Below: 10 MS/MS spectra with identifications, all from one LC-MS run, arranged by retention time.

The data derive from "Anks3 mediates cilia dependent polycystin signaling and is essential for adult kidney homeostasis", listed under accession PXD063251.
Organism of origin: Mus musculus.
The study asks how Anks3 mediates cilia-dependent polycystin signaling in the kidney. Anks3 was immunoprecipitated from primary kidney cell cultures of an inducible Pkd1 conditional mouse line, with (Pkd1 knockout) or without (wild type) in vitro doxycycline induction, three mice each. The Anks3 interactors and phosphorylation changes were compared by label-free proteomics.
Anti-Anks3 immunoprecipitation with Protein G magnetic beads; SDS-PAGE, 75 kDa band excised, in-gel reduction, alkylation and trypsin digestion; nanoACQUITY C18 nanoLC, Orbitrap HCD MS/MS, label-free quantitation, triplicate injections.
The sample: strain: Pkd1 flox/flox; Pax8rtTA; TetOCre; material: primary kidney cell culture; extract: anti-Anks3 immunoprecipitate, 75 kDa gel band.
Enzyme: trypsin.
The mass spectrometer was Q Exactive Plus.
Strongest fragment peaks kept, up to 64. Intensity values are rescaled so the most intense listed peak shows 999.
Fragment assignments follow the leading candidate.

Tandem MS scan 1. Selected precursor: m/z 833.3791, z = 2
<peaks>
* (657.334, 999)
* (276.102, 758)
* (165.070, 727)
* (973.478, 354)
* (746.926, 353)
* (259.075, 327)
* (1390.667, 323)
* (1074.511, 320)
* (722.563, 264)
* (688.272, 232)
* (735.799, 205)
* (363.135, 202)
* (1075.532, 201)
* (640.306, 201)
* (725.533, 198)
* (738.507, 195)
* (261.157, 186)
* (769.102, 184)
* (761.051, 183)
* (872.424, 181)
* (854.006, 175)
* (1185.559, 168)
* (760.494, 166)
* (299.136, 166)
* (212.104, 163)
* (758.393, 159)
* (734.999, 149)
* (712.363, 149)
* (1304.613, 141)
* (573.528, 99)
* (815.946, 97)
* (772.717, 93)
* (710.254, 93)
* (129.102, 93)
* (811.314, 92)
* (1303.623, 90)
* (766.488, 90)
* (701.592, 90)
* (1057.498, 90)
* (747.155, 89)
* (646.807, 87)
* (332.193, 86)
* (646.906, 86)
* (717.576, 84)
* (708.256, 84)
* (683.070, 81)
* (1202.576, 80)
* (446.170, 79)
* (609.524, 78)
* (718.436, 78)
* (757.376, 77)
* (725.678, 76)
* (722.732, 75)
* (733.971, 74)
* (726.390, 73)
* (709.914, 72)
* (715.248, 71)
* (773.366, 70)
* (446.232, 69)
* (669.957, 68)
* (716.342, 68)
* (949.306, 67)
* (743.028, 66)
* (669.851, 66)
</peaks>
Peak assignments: {"261.16": "y2", "332.19": "y3", "446.23": "y4", "657.33": "y6", "758.39": "y7", "872.42": "y8", "973.48": "y9", "1074.51": "y10", "1202.58": "y11", "1303.62": "y12", "1390.67": "y13", "276.10": "b2", "363.14": "b3", "129.10": "y1-H2O", "640.31": "y6-NH3", "1057.50": "y10-NH3", "1185.56": "y11-NH3", "212.10": "b2-CH4SO", "259.08": "b2-NH3", "299.14": "b3-CH4SO", "446.17": "b4-H2O"}
Match: M[Oxidation]QSTQTTNTPNNANK
Probability: 0.99
Mass error: +0.7 ppm
Intensity explained: 47%
Bonds covered: 11 of 14
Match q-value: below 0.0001
Measured neutral mass: 1664.744 Da

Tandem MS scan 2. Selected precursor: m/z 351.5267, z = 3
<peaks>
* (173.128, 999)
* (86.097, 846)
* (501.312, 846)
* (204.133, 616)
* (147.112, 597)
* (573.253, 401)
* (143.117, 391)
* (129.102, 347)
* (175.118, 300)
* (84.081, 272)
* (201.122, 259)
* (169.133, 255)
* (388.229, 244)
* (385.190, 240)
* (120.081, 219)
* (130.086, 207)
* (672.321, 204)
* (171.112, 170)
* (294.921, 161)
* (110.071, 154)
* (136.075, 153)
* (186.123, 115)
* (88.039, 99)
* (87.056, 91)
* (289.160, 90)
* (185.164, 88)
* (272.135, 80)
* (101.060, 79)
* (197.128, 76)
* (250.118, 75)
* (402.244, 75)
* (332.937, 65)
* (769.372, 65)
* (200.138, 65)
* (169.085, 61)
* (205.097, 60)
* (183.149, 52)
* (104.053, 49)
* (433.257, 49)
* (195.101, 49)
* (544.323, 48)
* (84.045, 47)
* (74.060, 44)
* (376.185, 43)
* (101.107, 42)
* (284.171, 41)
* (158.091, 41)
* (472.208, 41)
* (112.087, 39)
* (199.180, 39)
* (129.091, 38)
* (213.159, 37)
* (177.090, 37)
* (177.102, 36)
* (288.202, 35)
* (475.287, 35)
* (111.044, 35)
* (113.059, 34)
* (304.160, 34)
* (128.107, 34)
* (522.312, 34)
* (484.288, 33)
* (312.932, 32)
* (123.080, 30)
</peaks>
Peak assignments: {"175.12": "y1", "472.21": "y3", "573.25": "y4", "672.32": "y5", "769.37": "y6", "385.19": "y6++", "171.11": "b2", "158.09": "y1-NH3", "376.19": "y6-H2O++", "143.12": "a2", "74.06": "Imm-T", "86.10": "Imm-L/I", "110.07": "Imm-H", "112.09": "Imm-R-NH3"}
Match: AVLPVTC[Carbamidomethyl]HR
Probability: 0.99
Mass error: -1.3 ppm
Intensity explained: 29%
Bonds covered: 6 of 8
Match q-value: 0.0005
Measured neutral mass: 1051.558 Da

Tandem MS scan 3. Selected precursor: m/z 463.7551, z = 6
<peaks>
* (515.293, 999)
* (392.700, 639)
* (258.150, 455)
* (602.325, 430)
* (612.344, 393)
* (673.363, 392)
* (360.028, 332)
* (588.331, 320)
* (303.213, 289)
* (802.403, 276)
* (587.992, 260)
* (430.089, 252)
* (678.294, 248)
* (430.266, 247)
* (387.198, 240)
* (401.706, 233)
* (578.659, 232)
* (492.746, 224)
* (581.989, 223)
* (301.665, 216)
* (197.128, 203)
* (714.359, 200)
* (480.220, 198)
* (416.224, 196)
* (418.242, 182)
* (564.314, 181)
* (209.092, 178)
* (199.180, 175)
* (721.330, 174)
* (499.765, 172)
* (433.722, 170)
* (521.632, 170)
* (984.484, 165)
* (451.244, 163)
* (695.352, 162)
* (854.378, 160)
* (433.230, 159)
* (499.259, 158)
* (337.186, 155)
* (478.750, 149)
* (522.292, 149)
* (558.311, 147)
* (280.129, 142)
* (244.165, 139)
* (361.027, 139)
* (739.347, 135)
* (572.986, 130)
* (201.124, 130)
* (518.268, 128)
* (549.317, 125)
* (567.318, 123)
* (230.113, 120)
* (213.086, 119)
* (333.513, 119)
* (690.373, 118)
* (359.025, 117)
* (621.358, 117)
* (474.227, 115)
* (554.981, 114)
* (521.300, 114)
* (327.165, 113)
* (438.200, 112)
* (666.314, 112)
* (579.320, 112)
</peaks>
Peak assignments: {"303.21": "y2", "418.24": "y3", "515.29": "y4", "258.15": "y4++", "602.33": "y5", "301.67": "y5++", "673.36": "y6", "337.19": "y6++", "802.40": "y7", "401.71": "y7++", "451.24": "y8++", "499.77": "y9++", "333.51": "y9+++", "392.70": "y7-H2O++", "209.09": "b2-H2O", "438.20": "b4-H2O", "984.48": "b9-H2O", "492.75": "b9-H2O++", "197.13": "PV internal", "213.09": "PD internal", "230.11": "TQ internal", "327.17": "PTQ internal"}
Match: EPTQKPSPHPVKPLTAAPVEASPDRK
Probability: 0.90
Mass error: -0.1 ppm
Intensity explained: 45%
Bonds covered: 8 of 25
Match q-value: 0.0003
Measured neutral mass: 2776.487 Da

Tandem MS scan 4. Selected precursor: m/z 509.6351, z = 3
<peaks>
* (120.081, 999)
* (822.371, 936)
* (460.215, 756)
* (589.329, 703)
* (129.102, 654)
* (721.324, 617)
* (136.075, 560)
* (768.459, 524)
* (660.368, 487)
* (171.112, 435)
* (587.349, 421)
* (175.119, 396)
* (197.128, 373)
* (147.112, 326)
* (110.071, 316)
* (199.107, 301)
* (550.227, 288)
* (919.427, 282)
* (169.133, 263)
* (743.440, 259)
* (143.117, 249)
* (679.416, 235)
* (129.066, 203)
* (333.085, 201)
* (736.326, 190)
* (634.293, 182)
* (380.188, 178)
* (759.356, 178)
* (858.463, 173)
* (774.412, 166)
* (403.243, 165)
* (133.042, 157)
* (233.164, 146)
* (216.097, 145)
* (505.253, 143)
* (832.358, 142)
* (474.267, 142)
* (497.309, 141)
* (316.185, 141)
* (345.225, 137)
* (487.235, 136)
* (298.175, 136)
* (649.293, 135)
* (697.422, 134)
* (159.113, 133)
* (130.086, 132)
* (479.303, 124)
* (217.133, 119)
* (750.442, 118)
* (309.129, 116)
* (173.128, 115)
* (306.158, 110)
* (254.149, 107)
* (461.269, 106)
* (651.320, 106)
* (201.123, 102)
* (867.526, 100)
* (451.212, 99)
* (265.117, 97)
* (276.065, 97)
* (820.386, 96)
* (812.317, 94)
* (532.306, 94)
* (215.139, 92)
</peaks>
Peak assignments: {"147.11": "y1", "461.27": "y4", "532.31": "y5", "589.33": "y6", "660.37": "y7", "497.31": "b5", "697.42": "b7", "768.46": "b8", "867.53": "b9", "129.10": "y1-H2O", "130.09": "y1-NH3", "679.42": "b7-H2O", "750.44": "b8-H2O", "216.10": "GAS internal", "298.18": "PTV internal"}
Match: KPTVALSAVAGASQVK
Probability: 0.99
Mass error: +0.4 ppm
Intensity explained: 25%
Bonds covered: 8 of 15
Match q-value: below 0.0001
Measured neutral mass: 1525.883 Da

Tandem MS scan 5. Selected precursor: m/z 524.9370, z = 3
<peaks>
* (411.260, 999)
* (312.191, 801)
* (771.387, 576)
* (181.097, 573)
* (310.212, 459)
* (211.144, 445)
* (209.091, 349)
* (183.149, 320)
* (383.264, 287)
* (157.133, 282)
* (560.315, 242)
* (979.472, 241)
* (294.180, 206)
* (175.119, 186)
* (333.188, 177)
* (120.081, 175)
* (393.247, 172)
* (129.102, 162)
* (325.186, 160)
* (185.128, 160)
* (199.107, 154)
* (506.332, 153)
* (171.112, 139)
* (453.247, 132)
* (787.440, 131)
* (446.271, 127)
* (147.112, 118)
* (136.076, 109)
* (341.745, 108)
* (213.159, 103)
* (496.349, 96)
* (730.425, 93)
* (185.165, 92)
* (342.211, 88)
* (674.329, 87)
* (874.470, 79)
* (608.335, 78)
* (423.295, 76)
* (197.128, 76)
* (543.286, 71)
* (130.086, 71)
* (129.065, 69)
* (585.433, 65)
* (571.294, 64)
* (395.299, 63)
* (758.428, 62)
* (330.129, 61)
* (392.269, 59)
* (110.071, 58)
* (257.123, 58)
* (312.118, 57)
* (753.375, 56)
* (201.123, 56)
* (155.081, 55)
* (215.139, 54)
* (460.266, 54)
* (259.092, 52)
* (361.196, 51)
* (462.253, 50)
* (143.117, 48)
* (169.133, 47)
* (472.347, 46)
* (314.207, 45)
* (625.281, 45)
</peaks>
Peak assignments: {"175.12": "y1", "333.19": "y3", "446.27": "y4", "560.32": "y5", "730.43": "y7", "787.44": "y8", "874.47": "y9", "185.13": "b2", "543.29": "y5-NH3", "157.13": "a2"}
Match: ALEEAANSGGLNLSAR
Probability: 0.90
Mass error: -0.7 ppm
Intensity explained: 15%
Bonds covered: 8 of 15
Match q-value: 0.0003
Measured neutral mass: 1571.789 Da

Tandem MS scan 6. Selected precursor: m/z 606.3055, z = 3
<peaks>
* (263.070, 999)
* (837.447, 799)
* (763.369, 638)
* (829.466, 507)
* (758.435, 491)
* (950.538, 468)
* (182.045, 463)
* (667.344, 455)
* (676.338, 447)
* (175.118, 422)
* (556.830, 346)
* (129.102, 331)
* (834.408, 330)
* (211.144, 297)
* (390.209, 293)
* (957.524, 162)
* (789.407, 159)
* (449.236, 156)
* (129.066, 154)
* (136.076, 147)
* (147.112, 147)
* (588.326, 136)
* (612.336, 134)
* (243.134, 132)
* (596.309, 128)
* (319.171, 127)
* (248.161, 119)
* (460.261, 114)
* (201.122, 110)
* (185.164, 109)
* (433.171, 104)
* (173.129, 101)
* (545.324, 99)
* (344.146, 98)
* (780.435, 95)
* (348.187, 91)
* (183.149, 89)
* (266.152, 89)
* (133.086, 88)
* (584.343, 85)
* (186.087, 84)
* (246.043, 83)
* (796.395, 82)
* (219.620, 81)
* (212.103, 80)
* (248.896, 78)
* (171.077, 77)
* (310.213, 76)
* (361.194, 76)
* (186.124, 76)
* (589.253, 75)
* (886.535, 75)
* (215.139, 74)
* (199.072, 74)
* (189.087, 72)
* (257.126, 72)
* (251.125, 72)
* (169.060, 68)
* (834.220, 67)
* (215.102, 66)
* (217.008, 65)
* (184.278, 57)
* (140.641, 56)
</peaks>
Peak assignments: {"175.12": "y1", "319.17": "y3", "390.21": "y4", "676.34": "y7", "763.37": "y8", "834.41": "y9", "189.09": "b2", "612.34": "b6", "251.13": "y5-NH3++", "171.08": "b2-H2O", "584.34": "a6", "257.13": "QAG internal", "310.21": "PLV internal"}
Match: TSNPLVLEEASASQAGSR
Probability: 0.90
Mass error: -0.9 ppm
Intensity explained: 24%
Bonds covered: 8 of 17
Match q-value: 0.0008
Measured neutral mass: 1815.895 Da
Probably co-isolated: DM[Oxidation]IGIAFTGSGK, charge 2, m/z 606.80; its peaks: y1 147.11, b2 263.07, y4 348.19, y5 449.24, y6 596.31, y7 667.34, y9 837.45

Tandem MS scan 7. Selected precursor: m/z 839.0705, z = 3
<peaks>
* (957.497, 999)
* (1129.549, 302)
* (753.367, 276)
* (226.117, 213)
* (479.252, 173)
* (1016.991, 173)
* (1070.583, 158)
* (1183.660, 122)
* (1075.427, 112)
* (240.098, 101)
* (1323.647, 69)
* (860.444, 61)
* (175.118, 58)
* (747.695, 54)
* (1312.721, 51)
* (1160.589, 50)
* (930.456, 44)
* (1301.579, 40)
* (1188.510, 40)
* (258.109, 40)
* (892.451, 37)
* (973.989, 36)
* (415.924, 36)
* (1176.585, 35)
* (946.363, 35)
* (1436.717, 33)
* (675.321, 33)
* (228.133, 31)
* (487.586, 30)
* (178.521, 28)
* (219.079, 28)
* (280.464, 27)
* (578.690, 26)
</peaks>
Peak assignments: {"175.12": "y1", "675.32": "y5", "860.44": "y7", "957.50": "y8", "479.25": "y8++", "1070.58": "y9", "1183.66": "y10", "1312.72": "y11", "1016.99": "y18++", "1129.55": "y20++", "753.37": "y20+++", "258.11": "b2", "240.10": "b2-H2O", "226.12": "QP internal"}
Match: EQPQSSSGESWELLPGKEELER
Probability: 0.90
Mass error: +0.9 ppm
Intensity explained: 78%
Bonds covered: 9 of 21
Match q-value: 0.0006
Measured neutral mass: 2514.190 Da

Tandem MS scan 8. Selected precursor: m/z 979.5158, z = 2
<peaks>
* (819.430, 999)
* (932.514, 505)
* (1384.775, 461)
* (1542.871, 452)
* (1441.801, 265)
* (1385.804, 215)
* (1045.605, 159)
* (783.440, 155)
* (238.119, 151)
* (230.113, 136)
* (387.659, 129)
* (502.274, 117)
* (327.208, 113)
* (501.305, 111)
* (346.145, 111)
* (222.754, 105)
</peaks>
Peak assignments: {"819.43": "y7", "932.51": "y8", "1045.61": "y9", "1384.78": "y12", "1441.80": "y13", "230.11": "b2"}
Match: TQDATGPELILPASIEFR
Probability: 0.90
Mass error: +0.7 ppm
Intensity explained: 60%
Bonds covered: 6 of 17
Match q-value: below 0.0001
Measured neutral mass: 1957.017 Da

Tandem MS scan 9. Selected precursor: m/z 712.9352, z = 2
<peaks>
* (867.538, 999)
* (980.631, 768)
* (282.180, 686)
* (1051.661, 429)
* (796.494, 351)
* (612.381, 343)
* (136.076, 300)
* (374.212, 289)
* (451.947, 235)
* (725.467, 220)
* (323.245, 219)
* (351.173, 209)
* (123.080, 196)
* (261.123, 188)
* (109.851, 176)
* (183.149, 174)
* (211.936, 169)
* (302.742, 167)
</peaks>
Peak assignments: {"612.38": "y6", "725.47": "y7", "796.49": "y8", "867.54": "y9", "980.63": "y10", "1051.66": "y11", "261.12": "b2", "374.21": "b3", "282.18": "PLA internal", "136.08": "Imm-Y"}
Match: YPLALAALGLAVPR
Probability: 0.99
Mass error: +0.5 ppm
Intensity explained: 75%
Bonds covered: 7 of 13
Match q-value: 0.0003
Measured neutral mass: 1423.856 Da

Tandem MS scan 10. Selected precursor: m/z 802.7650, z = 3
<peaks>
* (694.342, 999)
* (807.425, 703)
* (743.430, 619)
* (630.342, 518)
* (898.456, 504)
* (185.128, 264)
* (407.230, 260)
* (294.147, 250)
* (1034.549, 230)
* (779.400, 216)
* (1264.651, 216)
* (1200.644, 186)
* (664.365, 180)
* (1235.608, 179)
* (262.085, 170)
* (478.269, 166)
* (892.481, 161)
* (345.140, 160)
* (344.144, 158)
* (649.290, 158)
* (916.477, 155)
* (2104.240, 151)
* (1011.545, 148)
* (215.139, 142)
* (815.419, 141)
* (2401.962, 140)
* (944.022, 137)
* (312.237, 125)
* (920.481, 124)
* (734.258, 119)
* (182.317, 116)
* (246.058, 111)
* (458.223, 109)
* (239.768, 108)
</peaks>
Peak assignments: {"294.15": "y2", "407.23": "y3", "478.27": "y4", "694.34": "y6", "807.43": "y7", "1034.55": "y9", "1264.65": "y11", "185.13": "b2", "815.42": "b9", "916.48": "b10", "630.34": "y6-CH4SO", "743.43": "y7-CH4SO", "1200.64": "y11-CH4SO", "898.46": "b10-H2O", "1011.55": "b11-H2O", "215.14": "TI internal", "345.14": "TEN internal", "458.22": "ITEN internal"}
Match: IANSSLGTATIITENLISEALM[Oxidation]K
Probability: 0.90
Mass error: +0.3 ppm
Intensity explained: 71%
Bonds covered: 10 of 22
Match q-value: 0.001
Measured neutral mass: 2405.273 Da